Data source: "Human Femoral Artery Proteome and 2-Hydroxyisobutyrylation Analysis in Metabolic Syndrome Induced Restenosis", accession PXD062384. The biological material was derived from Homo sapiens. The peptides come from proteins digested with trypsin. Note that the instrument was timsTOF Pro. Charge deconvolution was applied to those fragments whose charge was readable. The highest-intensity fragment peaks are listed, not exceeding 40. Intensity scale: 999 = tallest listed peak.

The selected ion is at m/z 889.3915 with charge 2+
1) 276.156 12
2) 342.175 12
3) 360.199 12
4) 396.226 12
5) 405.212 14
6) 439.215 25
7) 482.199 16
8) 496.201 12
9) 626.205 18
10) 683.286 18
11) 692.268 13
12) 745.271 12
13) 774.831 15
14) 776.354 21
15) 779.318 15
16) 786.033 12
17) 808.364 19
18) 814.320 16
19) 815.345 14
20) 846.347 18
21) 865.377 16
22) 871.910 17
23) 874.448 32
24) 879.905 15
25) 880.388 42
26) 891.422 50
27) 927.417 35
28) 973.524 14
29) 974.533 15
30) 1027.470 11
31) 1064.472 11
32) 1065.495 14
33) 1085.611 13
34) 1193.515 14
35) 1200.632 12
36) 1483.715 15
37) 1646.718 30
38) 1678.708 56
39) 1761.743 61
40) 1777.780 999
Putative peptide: VNQENEHLMEDYEK (90%)
Chemical formula: C74H112N20O29S
Theoretical neutral mass: 1776.7625 Da
Precursor mass error: +3.4 ppm
Backbone bonds with an ion: 9 of 13
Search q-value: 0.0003
Protein match: Alpha-actinin-4 (ACTN4, O43707)
Protein positions: 287-300
Peptide ends: one end was not made by the enzyme
Residues whose order the peaks leave open: N2-Q3, E4-N5, E10-D11, E13-K14
Annotation: y2 at 276.156; y3 at 439.215; y5 at 683.286; y6 at 814.320; y7 at 927.417; y8 at 1064.472; y9 at 1193.515; y13 at 1678.708; b3 at 342.175; precursor-H2O^2 at 880.388; precursor at 1777.780